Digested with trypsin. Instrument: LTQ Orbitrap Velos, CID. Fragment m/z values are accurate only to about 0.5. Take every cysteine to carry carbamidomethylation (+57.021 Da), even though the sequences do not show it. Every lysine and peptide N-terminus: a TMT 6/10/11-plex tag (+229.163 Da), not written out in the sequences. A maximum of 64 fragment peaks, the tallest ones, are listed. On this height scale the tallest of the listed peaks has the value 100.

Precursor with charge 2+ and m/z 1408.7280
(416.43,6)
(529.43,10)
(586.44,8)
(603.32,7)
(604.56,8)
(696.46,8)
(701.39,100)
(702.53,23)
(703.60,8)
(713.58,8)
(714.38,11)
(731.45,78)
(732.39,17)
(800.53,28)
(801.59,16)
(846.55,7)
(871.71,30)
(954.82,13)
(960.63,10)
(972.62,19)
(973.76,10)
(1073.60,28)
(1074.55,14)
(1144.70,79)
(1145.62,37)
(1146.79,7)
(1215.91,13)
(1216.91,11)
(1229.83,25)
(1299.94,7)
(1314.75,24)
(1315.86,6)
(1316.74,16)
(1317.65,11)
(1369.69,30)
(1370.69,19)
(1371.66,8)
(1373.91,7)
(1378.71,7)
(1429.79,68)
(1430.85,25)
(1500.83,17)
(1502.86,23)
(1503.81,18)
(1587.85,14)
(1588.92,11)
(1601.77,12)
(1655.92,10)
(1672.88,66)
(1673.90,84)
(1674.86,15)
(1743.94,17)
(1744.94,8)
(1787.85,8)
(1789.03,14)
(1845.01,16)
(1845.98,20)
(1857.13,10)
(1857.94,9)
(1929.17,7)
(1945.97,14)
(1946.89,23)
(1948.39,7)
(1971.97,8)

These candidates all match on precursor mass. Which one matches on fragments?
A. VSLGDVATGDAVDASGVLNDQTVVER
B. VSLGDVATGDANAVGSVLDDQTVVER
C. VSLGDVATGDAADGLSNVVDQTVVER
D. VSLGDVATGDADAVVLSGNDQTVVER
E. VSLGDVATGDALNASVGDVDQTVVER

The answer is A. Count of matched b and y ions: 28 for A, 21 for B, 19 for C, 23 for D and 20 for E.

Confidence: confident, 99%
Fragment annotation: 701.39 is b5, 1673.90 is y16 isotope, 1144.70 is b10, 731.45 is y6, 1429.79 is b13, 1672.88 is y16, 1145.62 is b10 isotope, 1369.69 is y13-H2O, 871.71 is b7, 1073.60 is y9, 800.53 is b6, 1229.83 is y11, 1430.85 is b13 isotope, 1314.75 is b12, 702.53 is b5 isotope, 1502.86 is y14, 1845.98 is y18 isotope, 972.62 is b8, 1370.69 is y13-H2O isotope, 1503.81 is y14 isotope, 1743.94 is b17, 732.39 is y6 isotope, 1500.83 is b14, 1316.74 is y12, 1845.01 is y18, 1587.85 is b15, 1945.97 is y19, 1074.55 is y9 isotope, 1601.77 is y15, 1317.65 is y12 isotope, 1588.92 is b15 isotope, 714.38 is y6-NH3, 960.63 is y8, 529.43 is b3, 1857.13 is b18, 1655.92 is y16-NH3, 973.76 is b8 isotope, 1857.94 is b18 isotope, 1787.85 is y17, 1744.94 is b17 isotope, 713.58 is y6-H2O, 586.44 is b4, 846.55 is y7, 603.32 is y5, 1315.86 is b12 isotope, 416.43 is b2